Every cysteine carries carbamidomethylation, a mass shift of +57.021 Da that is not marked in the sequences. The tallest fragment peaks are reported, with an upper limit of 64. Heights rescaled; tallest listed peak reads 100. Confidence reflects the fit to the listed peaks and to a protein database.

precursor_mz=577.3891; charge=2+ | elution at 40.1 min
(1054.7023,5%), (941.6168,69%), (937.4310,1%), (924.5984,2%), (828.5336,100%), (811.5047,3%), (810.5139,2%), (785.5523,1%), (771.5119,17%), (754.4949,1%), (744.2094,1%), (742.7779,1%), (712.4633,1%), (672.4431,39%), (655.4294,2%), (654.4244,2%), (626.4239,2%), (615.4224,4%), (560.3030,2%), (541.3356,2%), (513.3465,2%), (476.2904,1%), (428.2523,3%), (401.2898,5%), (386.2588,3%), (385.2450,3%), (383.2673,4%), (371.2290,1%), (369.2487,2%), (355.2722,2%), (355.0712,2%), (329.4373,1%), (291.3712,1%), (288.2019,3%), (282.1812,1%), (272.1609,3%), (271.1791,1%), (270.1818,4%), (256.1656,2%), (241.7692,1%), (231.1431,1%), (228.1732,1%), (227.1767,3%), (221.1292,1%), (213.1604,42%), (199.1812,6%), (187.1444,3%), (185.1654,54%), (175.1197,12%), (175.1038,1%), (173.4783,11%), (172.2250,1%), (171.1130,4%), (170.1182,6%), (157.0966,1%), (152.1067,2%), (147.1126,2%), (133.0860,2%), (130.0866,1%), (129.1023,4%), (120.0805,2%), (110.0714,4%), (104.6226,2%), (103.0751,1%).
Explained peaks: 175.1197 is y1; 288.2019 is y2; 401.2898 is y3; 615.4224 is y4; 672.4431 is y5; 771.5119 is y6; 386.2588 is y6^2+; 828.5336 is y7; 941.6168 is y8; 1054.7023 is y9; 213.1604 is b2; 383.2673 is b4; 271.1791 is y2-NH3; 811.5047 is y7-NH3; 924.5984 is y8-NH3; 185.1654 is a2; 355.2722 is a4; 129.1023 is internal-GV-CO; 157.0966 is internal-GV; 171.1130 is internal-IG; 199.1812 is internal-LI-CO; 227.1767 is internal-LI; 270.1818 is internal-IGV; 272.1609 is internal-GK(hib); 371.2290 is internal-VGK(hib); 385.2450 is internal-GK(hib)L; 428.2523 is internal-GVGK(hib)
Candidate: VLIGVGK(hib)LLR
ID confidence: 0.90
Modified residues: hydroxyisobutyrylation on K7 | Chemical formula: C54H100N14O13 | Matched intensity: 84% | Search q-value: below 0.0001 | Source protein: Splicing factor 3B subunit 3 (Sf3b3, Q921M3) | Observed mass: 1152.764 Da

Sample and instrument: This sample is of Mus musculus origin. The proteins underwent trypsin digestion. Setup: Q Exactive Plus, HCD.